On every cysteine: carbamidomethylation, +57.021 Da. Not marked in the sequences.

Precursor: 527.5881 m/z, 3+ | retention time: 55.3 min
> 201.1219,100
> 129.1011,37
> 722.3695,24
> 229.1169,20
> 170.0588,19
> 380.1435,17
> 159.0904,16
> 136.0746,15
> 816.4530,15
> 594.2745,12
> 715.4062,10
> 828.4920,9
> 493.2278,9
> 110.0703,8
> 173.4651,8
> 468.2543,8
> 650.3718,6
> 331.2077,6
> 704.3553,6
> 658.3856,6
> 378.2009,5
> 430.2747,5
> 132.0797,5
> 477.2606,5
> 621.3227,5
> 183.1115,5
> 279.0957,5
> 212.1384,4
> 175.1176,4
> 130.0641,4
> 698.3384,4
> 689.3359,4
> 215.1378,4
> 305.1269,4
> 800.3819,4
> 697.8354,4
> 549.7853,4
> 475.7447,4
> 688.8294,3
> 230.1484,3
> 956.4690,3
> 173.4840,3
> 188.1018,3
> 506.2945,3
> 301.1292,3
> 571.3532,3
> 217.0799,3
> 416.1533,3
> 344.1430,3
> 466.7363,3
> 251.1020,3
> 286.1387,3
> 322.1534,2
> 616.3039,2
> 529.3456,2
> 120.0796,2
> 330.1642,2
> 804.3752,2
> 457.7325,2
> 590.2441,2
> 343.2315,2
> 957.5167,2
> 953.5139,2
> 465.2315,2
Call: WYDYHTGEVVGVR, firm
Calculated mass: 1579.7419 Da; Error: +0.3 ppm; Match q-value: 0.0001
Fragment matches:
- Imm-H, 110.0703
- Imm-Y, 136.0746
- Imm-W, 159.0904
- y1, 175.1176
- int(GEV), 286.1387
- a2, 322.1534
- y3, 331.2077
- int(DYH), 416.1533
- y4, 430.2747
- y9-H2O^2+, 468.2543
- y9^2+, 477.2606
- y5, 529.3456
- y10-H2O^2+, 549.7853
- y11^2+, 616.3039
- y6, 658.3856
- y12-H2O^2+, 688.8294
- y12-H2O^2+ isotope, 689.3359
- y12^2+, 697.8354
- y12^2+ isotope, 698.3384
- y7, 715.4062
- y8, 816.4530
- y9, 953.5139

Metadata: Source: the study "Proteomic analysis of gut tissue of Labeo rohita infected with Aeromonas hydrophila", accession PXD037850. The sample was taken from Labeo rohita. Recorded for this sample: material: intestine tissue; treatment: vehicle (PBS injection); time: 48 hours post infection. Proteolytic enzyme: trypsin. Recorded with HCD fragmentation (instrument: Orbitrap Fusion).